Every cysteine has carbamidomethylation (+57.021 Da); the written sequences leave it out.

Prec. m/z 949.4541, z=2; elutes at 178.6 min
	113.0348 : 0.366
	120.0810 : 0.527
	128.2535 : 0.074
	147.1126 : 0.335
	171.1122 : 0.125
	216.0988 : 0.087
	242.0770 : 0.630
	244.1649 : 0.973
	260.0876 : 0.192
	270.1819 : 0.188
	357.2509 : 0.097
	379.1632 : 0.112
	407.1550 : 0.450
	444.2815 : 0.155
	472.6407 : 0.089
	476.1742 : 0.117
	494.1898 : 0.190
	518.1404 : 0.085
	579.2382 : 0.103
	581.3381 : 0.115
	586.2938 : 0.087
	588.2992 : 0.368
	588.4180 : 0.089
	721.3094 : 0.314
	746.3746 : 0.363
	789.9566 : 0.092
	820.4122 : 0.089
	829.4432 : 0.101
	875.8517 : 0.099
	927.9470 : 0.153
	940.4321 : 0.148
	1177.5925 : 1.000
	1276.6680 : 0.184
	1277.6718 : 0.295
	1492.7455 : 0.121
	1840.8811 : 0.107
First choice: (carb)-SEFSQVSNFFTHSLPK - 90%
Modifications: carbamylation on the N-terminus
Precursor error: -3.7 ppm
Explained intensity: 69%
Backbone bonds with an ion: 11 of 15
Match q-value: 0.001
Organism: Macaca mulatta
Fragment assignments:
120.0810  F immonium
147.1126  y1
216.0988  int. SQ
242.0770  b2-18
244.1649  y2
260.0876  b2
357.2509  y3
379.1632  a3
407.1550  b3
444.2815  y4
476.1742  b4-18
494.1898  b4
581.3381  y5
721.3094  b6
746.3746  y13^2
829.4432  y7
1177.5925  y10
1276.6680  y11

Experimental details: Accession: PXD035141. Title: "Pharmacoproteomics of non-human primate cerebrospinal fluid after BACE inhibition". The sample is from Macaca mulatta. The sample: material: cerebrospinal fluid. The proteins underwent trypsin digestion. Acquisition details: instrument Q Exactive, fragmentation HCD.